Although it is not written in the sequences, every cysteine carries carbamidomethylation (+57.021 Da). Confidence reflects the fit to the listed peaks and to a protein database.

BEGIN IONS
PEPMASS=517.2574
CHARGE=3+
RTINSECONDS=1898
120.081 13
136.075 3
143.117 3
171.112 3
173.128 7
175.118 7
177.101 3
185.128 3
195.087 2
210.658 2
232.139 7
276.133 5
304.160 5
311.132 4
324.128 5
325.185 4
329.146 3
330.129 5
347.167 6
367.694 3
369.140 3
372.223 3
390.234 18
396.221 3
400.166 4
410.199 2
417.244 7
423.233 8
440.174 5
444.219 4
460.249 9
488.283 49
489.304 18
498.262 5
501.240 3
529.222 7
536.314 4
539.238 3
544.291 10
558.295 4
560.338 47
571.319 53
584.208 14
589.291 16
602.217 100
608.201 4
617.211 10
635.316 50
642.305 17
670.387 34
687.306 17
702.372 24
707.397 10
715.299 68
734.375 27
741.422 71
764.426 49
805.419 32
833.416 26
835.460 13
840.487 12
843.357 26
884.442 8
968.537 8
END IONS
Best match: HGEYDLAGFAVGSVK
ID confidence: 0.99
PTMs: none
Molecular formula: C70H104N18O22
Error: -4.4 ppm
Share of listed intensity explained: 42%
Bonds covered: 9 of 14
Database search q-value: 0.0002
Precursor neutral mass: 1548.750 Da
Fragment matches:
120.081,F immonium
136.075,Y immonium
195.087,b2+
276.133,int(AGF)
324.128,b3+
347.167,int(AGFA)
372.223,y4-H2O+
390.234,y4+
489.304,y5+
560.338,y6+
584.208,b5-H2O+
602.217,b5+
687.306,a6+
707.397,y7+
715.299,b6+
764.426,y8+
835.460,y9+
843.357,b8+
Apparently also in the isolation window: IAEEAGAVAVM[+15.9949]ALER, charge 3, m/z 515.94; its peaks: y1+ 175.118, b2+ 185.128, y2+ 304.160, y3+ 417.244, y4+ 488.283, y5+ 635.316, b7+ 642.305, y7+ 805.419

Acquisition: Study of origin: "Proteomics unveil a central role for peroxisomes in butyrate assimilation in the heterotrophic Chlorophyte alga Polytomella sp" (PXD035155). Sample: Polytomella sp. SAG 198.80. Conditions of this sample: strain: SAG 198.80; material: cells; medium: HBP medium with butyrate (1 gC/L); time: exponential growth phase. Digested with trypsin. Instrument: Q Exactive HF.